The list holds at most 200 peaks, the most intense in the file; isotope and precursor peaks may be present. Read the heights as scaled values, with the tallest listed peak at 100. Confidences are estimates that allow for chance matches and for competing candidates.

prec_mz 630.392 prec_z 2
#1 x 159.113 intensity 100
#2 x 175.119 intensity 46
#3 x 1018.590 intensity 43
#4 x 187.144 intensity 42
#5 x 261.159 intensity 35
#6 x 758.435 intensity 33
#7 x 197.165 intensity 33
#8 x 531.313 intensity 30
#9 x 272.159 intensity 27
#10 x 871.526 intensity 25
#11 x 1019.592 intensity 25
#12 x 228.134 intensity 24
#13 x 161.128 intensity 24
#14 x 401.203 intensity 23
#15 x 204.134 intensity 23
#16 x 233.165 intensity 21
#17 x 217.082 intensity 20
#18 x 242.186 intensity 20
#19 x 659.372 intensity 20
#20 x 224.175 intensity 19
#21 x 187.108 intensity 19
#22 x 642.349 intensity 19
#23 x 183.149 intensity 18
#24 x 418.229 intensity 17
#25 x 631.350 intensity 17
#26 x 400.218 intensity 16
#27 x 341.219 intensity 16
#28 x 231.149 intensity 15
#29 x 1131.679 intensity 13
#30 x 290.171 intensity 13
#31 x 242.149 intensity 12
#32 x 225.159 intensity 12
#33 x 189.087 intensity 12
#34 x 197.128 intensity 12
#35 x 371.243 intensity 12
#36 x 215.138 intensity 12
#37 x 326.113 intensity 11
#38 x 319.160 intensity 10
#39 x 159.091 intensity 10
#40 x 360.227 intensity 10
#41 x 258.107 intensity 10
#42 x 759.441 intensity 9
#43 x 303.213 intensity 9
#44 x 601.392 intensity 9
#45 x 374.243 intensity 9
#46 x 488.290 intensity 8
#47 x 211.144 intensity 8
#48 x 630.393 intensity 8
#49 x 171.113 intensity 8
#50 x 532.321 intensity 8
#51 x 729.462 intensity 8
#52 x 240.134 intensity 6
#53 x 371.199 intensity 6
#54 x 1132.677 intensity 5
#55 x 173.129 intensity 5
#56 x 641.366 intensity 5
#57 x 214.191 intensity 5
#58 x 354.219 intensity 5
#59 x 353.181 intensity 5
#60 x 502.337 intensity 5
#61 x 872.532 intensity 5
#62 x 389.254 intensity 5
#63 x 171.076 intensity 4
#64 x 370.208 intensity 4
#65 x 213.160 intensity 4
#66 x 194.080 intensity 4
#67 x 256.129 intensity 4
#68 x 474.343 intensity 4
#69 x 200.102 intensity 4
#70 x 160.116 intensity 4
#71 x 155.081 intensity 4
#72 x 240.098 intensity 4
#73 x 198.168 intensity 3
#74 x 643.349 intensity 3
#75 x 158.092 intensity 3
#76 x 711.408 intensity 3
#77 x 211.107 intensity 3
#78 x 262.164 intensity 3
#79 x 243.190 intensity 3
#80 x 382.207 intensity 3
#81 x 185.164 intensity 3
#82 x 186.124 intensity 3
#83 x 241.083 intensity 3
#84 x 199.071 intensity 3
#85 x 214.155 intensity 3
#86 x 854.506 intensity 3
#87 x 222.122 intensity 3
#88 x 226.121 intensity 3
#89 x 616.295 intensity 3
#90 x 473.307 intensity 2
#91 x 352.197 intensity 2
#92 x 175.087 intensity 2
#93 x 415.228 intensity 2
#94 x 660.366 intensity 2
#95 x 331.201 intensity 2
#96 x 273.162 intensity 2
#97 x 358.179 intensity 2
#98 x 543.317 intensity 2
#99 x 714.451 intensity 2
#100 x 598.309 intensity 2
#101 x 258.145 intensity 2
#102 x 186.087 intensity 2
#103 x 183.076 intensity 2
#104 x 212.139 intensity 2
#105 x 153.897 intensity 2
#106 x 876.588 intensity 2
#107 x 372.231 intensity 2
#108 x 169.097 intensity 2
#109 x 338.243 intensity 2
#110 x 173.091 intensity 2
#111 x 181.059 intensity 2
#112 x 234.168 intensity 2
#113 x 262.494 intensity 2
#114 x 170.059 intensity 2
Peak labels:
161.128 y1
214.191 a2
224.175 b2-H2O
225.159 b2-NH3
242.186 b2
243.190 b2 iso1
272.159 y2-H2O
273.162 y2-H2O iso1
290.171 y2
341.219 int. LVQ
360.227 int. FLV
370.208 int. QLQ
371.243 b3-H2O
372.231 b3-NH3
374.243 int. LFL
389.254 b3
400.218 y3-H2O
401.203 y3-NH3
418.229 y3
473.307 int. LFLV
474.343 a4
502.337 b4
531.313 y4
532.321 y4 iso1
630.393 parent 2+
641.366 y5-H2O
642.349 y5-NH3
643.349 y5-NH3 iso1
659.372 y5
729.462 b6
758.435 y6
759.441 y6 iso1
871.526 y7
872.532 y7 iso1
1018.590 y8
1019.592 y8 iso1
1131.679 y9
1132.677 y9 iso1
Matches:
  KLFLVQLQEK[Methyl] (weak, 60%)
  KLFLVQLQE[Methyl]K (very weak, 25%)
The doubt is over which residue is modified.
Taxon: Mus musculus

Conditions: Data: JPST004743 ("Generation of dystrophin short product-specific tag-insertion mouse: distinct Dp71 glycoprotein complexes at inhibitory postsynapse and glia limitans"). Organism(s): Mus musculus. Peptides were produced with trypsin as the protease. Mass spectrometer Q Exactive, fragmentation HCD.